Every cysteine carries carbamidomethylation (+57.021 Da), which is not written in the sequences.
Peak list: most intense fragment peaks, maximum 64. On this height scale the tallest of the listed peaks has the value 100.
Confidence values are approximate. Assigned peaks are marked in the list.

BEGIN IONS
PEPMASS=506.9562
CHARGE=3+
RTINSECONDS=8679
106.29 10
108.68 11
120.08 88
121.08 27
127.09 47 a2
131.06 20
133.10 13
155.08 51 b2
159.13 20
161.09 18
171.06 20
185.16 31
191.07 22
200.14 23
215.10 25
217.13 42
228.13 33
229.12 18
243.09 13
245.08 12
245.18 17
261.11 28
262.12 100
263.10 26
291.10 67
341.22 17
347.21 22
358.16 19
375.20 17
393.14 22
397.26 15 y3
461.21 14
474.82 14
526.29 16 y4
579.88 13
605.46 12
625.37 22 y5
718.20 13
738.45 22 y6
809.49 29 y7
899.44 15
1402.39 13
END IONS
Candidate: GPVIDEVALVEHLK 0.90
Mods: none | Precursor error: +0.9 ppm | Explained intensity: 19% | Bond coverage: 6 of 13 | Observed mass: 1517.847 Da

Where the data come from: The sample originates from Physcomitrium patens. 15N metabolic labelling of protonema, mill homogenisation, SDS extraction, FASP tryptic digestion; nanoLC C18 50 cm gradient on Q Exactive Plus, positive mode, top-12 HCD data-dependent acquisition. Sample conditions: material: protonema; treatment: high light; time: 1 h; mixed genotypes: wild type background (plastid roGFP2 sensor line) and gr1 knockout. The digest was prepared with trypsin. The fragmentation method was HCD.